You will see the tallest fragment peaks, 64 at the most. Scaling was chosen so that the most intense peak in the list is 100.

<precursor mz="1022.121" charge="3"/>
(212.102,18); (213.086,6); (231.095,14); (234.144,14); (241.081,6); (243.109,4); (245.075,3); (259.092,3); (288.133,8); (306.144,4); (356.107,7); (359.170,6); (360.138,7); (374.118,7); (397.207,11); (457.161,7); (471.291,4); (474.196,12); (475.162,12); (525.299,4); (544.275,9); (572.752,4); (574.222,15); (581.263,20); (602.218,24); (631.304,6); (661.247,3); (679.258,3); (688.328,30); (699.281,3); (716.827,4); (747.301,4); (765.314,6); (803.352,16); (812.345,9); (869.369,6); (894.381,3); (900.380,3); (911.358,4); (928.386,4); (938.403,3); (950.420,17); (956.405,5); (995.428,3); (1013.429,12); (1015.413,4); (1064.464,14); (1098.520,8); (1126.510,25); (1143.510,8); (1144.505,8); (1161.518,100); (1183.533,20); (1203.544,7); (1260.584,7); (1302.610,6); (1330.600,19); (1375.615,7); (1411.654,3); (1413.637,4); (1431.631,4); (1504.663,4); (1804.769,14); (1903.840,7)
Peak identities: 234.144 = y2 +SK, 397.207 = y3 +Y, 544.275 = y4 +F, 631.304 = y5 +S, 688.328 = y6 +G, 803.352 = y7 +D, 950.420 = y8 +F, 1064.464 = y9 +N, 1161.518 = y10 +P, 581.263 = y10 2+, 1260.584 = y11 +V, 1375.615 = y12 +D, 1504.663 = y13 +E, 602.218 = b5, 812.345 = b7 +PL, 869.369 = b8 +G, 956.405 = b9 +S, 1013.429 = b10 +G, 1126.510 = b11 +I, 1183.533 = b12 +G, 1330.600 = b13 +F, 1804.769 = b17, 1903.840 = b18 +V, 1143.510 = y10-H2O, 572.752 = y10-NH3 2+, 938.403 = b9-H2O, 995.428 = b10-H2O, 1413.637 = b14-H2O, 574.222 = a5, 1098.520 = a11, 1302.610 = a13, 212.102 = int(PN), 213.086 = int(TE-H2O), 231.095 = int(TE), 241.081 = int(EE-H2O), 245.075 = int(ED), 259.092 = int(EE), 288.133 = int(GFT-H2O), 306.144 = int(GFT), 356.107 = int(EED-H2O), 359.170 = int(PNF), 360.138 = int(TEE), 374.118 = int(EED), 474.196 = int(PNFD), 475.162 = int(TEED), 525.299 = int(PLGSGI), 1144.505 = y10-H2O 13C
Top candidate: YDDAHPLGSGIGFTEEDVPNFDGSFYSK
Confidence: almost certain
Lower-ranked matches: -
PTMs: none
Calculated monoisotopic mass: 3063.3410 Da
Explained intensity: 89%
From protein: RmlD-like substrate binding domain-containing protein (PHATRDRAFT_23281, B7GAV2)
Residues: 109-136
Protein's organism: Phaeodactylum tricornutum
Order not fixed by the main ion series: Y1-H5, P6-L7, T14-E15, S27-K28

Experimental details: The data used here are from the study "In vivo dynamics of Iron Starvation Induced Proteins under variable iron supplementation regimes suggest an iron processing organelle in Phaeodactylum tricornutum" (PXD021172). Source species: Phaeodactylum tricornutum. Sample conditions: material: cells. Protease for the digest: trypsin. For these measurements the instrument was Q Exactive Plus.